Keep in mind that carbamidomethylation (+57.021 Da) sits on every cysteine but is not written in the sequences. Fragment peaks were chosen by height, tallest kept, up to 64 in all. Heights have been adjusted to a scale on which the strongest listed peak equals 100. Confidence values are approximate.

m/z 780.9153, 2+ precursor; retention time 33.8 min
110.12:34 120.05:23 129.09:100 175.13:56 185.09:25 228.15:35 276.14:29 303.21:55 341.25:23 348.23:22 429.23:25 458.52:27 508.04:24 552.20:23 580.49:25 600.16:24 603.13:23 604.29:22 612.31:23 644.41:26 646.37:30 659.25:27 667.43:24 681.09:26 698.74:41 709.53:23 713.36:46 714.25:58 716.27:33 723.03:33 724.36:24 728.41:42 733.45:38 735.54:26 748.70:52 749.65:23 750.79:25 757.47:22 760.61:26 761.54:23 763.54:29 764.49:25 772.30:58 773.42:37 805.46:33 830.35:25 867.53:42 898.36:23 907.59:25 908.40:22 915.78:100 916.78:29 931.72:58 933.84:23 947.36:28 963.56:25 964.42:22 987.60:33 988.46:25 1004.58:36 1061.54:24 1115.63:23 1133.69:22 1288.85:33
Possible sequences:
1. LSLDKAEASLDDKR (confidence 0.99)
Precursor error: +0.4 ppm; Bond coverage: 9 of 13; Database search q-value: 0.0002; Source protein: Uncharacterized protein (TGME49_223780, S8GEN9); Residues: 1127-1140; Protein's organism: Toxoplasma gondii; Observed mass: 1559.816 Da
Interpreted peaks: 175.13 [y1] | 303.21 [y2] | 646.37 [y5] | 733.45 [y6] | 1004.58 [y9] | 681.09 [y12^2+] | 724.36 [y13^2+] | 429.23 [b4] | 757.47 [b7] | 458.52 [b9^2+ or y8-18^2+] | 1115.63 [y10-17 or a11] | 772.30 [precursor-18^2+]

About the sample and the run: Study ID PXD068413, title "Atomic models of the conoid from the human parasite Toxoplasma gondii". The sample was prepared from Toxoplasma gondii. Digestion of the proteins employed trypsin. Source instrument: Orbitrap Eclipse. Fragment m/z values are accurate only to about 0.5.